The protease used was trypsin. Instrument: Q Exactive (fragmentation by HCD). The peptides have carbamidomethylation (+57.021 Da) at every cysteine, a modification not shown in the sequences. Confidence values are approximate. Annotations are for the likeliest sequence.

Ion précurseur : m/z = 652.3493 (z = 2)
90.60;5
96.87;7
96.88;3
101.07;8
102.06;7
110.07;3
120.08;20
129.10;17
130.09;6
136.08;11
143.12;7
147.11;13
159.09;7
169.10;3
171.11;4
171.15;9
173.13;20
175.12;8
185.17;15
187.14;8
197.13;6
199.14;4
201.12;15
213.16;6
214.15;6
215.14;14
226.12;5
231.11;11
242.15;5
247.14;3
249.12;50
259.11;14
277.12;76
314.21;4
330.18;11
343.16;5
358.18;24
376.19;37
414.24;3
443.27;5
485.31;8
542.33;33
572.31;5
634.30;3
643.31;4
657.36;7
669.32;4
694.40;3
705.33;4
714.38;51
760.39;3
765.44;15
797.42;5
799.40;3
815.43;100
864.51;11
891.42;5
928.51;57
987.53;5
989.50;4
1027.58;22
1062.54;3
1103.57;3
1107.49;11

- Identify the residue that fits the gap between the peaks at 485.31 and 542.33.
  Gap: 57.02 | Match: glycine (G) | Residue mass: 57.02

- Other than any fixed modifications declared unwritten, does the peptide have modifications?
  Yes, record deamidation on N7.

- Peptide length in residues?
  Peptide length = 12 residues.

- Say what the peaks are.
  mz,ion
101.07,immonium Q
102.06,a1+
120.08,immonium F
129.10,y1-H2O+
130.09,y1-NH3+
147.11,y1+
185.17,VI-CO internal
187.14,IT-CO internal
197.13,IT-H2O internal
213.16,VI internal
214.15,QI-CO internal
215.14,IT internal
226.12,PQ internal
242.15,QI internal
247.14,FV internal
249.12,a2+
259.11,b2-H2O+
277.12,b2+
314.21,VIT internal
358.18,b3-H2O+
376.19,b3+
485.31,y4+
542.33,y5+
572.31,b5-H2O+
657.36,y6+
714.38,y7+
797.42,y8-H2O+
815.43,y8+
928.51,y9+
1027.58,y10+

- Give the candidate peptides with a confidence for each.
  EFVITGN(+0.98)GPQIK (0.99)

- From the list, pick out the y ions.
  y1, y4, y5, y6, y7, y8, y9 and y10.